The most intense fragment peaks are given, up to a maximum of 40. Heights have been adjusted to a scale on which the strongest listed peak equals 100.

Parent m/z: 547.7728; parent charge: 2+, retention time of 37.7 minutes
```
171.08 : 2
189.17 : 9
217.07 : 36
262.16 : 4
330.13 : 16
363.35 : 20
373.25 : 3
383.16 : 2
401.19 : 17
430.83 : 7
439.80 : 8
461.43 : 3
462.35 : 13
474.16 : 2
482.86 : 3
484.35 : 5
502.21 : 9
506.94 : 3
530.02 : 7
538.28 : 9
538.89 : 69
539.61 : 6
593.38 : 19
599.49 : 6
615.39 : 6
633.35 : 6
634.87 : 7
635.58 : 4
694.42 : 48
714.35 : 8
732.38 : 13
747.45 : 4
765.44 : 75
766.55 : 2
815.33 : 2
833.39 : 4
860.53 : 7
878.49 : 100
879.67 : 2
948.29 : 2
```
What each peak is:
262.16 → y2
363.35 → y3
462.35 → y4
593.38 → y5
694.42 → y6
765.44 → y7
878.49 → y8
439.80 → y8²⁺
217.07 → b2
330.13 → b3
401.19 → b4
502.21 → b5
633.35 → b6
732.38 → b7
833.39 → b8
747.45 → y7-H2O
860.53 → y8-H2O
484.35 → b5-H2O
615.39 → b6-H2O
714.35 → b7-H2O
189.17 → a2
373.25 → a4
538.89 → precursor-H2O²⁺
766.55 → y7 iso1
879.67 → y8 iso1
Rank 1: SEIATMVTDK [almost certain, 99%]
Modifications: none
Theoretical neutral mass: 1093.5325 Da
Backbone bonds with an ion: 7 of 9
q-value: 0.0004
Order not shown by the fragments: S1-E2, D9-K10

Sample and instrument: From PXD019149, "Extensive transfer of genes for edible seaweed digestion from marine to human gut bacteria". The sample originates from Bacteroides thetaiotaomicron. Sample details: strain: 3731. Digested with trypsin. Spectra were recorded on LTQ Orbitrap Classic using CID fragmentation. Fragment tolerance: 0.5 m/z.